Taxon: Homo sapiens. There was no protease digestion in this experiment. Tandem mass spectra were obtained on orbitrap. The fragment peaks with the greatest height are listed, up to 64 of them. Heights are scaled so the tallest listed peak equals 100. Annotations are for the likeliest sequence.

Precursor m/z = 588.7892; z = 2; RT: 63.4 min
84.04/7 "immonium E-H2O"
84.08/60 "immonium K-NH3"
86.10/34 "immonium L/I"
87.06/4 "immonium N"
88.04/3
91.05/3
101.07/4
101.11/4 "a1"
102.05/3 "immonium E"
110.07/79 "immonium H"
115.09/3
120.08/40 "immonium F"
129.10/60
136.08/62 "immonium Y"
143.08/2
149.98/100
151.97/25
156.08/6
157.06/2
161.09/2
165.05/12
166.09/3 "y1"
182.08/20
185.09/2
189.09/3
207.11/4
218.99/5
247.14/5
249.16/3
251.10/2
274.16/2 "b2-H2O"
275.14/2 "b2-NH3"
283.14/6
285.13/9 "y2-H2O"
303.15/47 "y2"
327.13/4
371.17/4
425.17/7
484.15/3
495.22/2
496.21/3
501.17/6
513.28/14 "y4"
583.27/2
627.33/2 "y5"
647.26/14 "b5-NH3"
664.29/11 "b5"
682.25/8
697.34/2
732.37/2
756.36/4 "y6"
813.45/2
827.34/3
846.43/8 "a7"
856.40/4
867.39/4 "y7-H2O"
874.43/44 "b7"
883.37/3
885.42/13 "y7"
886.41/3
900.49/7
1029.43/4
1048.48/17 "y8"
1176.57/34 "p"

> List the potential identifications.
1) KYEENPLHF: 99%

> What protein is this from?
Cytosolic phospholipase A2 (PLA2G4A, P47712), residues 380 to 388.